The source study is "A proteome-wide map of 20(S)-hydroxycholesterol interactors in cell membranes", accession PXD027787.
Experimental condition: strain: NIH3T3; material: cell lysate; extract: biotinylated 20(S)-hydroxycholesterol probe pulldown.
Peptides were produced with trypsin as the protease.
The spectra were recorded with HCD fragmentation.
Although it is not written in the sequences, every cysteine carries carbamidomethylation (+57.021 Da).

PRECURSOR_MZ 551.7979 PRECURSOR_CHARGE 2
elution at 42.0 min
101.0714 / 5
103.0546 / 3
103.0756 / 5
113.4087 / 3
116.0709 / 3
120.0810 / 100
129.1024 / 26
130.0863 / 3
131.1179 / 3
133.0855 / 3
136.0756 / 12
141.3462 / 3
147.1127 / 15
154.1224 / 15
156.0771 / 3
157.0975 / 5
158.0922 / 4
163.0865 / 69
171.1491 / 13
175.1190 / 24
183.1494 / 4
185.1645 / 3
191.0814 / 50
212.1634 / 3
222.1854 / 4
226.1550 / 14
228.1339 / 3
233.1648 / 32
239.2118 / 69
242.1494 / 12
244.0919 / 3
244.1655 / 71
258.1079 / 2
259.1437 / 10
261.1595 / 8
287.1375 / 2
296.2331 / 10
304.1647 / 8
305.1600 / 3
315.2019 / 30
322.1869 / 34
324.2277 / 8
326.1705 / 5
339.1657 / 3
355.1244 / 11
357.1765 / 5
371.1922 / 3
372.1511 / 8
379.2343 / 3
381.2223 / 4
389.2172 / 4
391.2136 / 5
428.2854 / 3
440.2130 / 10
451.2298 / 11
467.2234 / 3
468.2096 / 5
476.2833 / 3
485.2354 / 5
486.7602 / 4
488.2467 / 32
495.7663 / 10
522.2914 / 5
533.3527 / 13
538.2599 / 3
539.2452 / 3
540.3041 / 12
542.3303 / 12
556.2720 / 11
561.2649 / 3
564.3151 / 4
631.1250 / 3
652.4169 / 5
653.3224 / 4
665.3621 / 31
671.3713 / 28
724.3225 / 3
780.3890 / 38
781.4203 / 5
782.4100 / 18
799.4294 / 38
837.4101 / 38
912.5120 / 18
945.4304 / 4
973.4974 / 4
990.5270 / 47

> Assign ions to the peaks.
147.11 y1 +K, 244.17 y2 +P, 315.20 y3 +A, 428.29 y4 +L, 542.33 y5 +N, 671.37 y6 +E, 799.43 y7 +Q, 912.51 y8 +L, 191.08 b1 +[+43.0058]-F, 304.16 b2 +L, 561.26 b4 +QE, 129.10 y1-H2O, 130.09 y1-NH3, 226.16 y2-H2O, 781.42 y7-H2O, 782.41 y7-NH3, 391.21 y7-H2O++, 163.09 a1, 228.13 int NL, 242.15 int LQ, 244.09 int EN, 258.11 int QE, 339.17 int ENL-H2O, 357.18 int ENL, 371.19 int LQE, 372.15 int QEN, 485.24 int LQEN, 101.07 imm. Q, 120.08 imm. F

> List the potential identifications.
[+43.0058]-FLQENLAPK
Match confidence: 0.85

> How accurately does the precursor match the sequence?
Taking 551.7982 as the calculated m/z, the error equals -0.6 ppm.

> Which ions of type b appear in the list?
b1, b2 and b4.

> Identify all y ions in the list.
y1, y2, y3, y4, y5, y6, y7 and y8.